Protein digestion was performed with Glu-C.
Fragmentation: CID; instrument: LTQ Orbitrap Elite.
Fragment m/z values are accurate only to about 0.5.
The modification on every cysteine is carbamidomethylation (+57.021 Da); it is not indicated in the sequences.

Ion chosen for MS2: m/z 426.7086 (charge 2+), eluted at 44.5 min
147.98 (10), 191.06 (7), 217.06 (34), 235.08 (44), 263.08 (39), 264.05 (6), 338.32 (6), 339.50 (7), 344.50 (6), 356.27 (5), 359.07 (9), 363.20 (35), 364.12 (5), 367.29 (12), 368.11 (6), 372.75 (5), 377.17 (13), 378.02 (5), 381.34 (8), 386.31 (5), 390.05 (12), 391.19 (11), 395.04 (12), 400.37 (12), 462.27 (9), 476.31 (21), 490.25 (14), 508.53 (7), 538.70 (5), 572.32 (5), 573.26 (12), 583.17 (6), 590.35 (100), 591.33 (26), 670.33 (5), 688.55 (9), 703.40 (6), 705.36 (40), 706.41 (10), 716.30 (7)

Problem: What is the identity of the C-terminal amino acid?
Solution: Glutamate, E.

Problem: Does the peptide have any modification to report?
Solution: Negative.

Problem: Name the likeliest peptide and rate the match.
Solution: FDNLKSE
Confidence: 99%

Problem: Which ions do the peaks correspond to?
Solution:
147.98  y1
217.06  y2-H2O
235.08  y2 or a2
263.08  b2
359.07  b3-H2O
363.20  y3
364.12  y3 13C
377.17  b3
462.27  a4
476.31  y4
490.25  b4
572.32  y5-H2O
573.26  y5-NH3
590.35  y5
591.33  y5 13C
705.36  y6
706.41  y6 13C